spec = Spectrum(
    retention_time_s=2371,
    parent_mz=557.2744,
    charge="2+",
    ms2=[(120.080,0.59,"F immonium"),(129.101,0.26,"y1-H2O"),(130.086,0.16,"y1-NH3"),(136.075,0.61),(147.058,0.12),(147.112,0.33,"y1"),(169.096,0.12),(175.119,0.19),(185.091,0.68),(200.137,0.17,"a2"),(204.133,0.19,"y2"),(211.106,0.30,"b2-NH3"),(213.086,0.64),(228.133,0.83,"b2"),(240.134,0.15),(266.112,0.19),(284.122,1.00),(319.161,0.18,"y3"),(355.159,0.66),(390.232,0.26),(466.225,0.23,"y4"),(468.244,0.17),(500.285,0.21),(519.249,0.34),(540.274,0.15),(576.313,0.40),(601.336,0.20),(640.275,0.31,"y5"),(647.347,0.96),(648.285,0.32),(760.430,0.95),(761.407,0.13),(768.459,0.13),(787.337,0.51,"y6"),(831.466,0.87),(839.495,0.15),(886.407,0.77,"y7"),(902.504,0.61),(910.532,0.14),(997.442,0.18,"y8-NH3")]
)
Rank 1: VQVFC(+71.04)FDGK 90%
Explained intensity: 33% | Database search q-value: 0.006 | From protein: Eukaryotic translation initiation factor 4C (eif-1.a, Q9TXU7) | Position in protein: 47-55 | Precursor neutral mass: 1112.534 Da | Residues whose order the peaks leave open: V1-Q2

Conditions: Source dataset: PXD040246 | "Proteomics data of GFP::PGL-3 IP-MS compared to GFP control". The sample material stems from Caenorhabditis elegans. Sample details: material: embryos; treatment: heat stress (26 °C); extract: GFP-Trap immunoprecipitation. Protease: trypsin. These are HCD spectra acquired on Orbitrap Exploris 480.